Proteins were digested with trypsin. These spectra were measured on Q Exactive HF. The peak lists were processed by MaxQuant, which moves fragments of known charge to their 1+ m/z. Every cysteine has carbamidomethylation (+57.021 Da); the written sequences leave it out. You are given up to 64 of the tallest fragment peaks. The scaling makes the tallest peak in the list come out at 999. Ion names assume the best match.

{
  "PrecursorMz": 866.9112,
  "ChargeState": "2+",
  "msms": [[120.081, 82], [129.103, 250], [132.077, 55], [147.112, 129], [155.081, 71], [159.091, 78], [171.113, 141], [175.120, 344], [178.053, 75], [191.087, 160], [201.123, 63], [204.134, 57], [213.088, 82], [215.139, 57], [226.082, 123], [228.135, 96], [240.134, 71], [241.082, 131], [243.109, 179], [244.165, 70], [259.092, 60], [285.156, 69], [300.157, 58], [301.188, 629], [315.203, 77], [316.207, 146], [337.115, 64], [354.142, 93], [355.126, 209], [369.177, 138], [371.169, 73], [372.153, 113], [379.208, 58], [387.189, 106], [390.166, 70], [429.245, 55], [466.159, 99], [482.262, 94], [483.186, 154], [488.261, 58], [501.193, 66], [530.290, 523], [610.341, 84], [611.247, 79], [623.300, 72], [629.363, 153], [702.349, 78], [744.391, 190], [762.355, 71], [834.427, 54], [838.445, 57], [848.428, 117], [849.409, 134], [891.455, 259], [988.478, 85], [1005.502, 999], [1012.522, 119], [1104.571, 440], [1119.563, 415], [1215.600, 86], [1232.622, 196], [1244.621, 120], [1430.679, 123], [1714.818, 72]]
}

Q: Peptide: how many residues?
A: 15 residues.

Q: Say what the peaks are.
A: 147.112 (y1), 244.165 (y2), 301.188 (y3), 429.245 (y4), 530.290 (y5), 629.363 (y6), 744.391 (y7), 891.455 (y8), 1005.502 (y9), 1104.571 (y10), 1232.622 (y11), 259.092 (b2), 501.193 (b4), 129.103 (y1-H2O), 988.478 (y9-NH3), 1215.600 (y11-NH3), 241.082 (b2-H2O), 355.126 (b3-H2O), 483.186 (b4-H2O), 611.247 (b5-H2O), 155.081 (int. GP), 201.123 (int. VT), 228.135 (int. QV), 243.109 (int. NQ), 354.142 (int. ENQ-H2O), 371.169 (int. NQQ), 372.153 (int. ENQ), 120.081 (imm F)

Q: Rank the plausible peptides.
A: EENQQVNFDVTQGPK
Probability: 0.99

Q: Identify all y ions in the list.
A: y1, y2, y3, y4, y5, y6, y7, y8, y9, y10 and y11.

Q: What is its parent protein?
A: Cold shock-like protein 7.0 (SRIMR7_21850, A0ABY3Z5G4), residues 43 to 57.